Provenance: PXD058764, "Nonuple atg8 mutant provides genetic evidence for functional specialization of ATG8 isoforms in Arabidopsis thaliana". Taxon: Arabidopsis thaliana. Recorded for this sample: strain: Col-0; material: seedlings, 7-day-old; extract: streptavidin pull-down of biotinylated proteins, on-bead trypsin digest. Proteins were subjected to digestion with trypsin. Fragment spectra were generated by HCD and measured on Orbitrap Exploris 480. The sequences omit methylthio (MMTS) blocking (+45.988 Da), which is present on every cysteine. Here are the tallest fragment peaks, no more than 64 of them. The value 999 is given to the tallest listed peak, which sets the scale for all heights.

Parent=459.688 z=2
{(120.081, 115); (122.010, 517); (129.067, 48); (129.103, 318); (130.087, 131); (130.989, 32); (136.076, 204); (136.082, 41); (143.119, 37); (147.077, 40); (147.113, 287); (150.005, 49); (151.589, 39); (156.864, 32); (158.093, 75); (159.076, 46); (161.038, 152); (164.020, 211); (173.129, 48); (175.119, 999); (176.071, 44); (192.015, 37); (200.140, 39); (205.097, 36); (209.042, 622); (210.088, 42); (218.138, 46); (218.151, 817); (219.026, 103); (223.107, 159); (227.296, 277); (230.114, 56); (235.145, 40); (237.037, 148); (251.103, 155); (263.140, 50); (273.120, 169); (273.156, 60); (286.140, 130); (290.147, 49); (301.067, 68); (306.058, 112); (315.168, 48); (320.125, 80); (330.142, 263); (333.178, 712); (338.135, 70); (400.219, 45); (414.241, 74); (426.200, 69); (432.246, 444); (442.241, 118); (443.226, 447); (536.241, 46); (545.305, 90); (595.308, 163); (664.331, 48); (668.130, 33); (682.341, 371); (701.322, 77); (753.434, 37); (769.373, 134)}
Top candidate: CSSYVN[+0.9840]AK
How sure: high
Next best: nothing close
Modified residues: deamidation on N6
Elemental formula: C37H59N9O14S2
Bonds covered: 7 of 7
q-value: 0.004
Order taken from the database: none
What each peak is:
* 147.11 = y1
* 218.15 = y2
* 333.18 = y3
* 432.25 = y4
* 595.31 = y5
* 682.34 = y6
* 769.37 = y7
* 237.04 = b2
* 129.10 = y1-H2O
* 130.09 = y1-NH3
* 200.14 = y2-H2O
* 315.17 = y3-H2O
* 664.33 = y6-H2O
* 219.03 = b2-H2O
* 306.06 = b3-H2O
* 122.01 = a1
* 209.04 = a2
* 223.11 = internal-SY-CO
* 235.15 = internal-YV-CO
* 251.10 = internal-SY
* 263.14 = internal-YV
* 286.14 = internal-VN[+0.9840]A
* 320.13 = internal-SSY-H2O
* 338.14 = internal-SSY
* 136.08 = immonium Y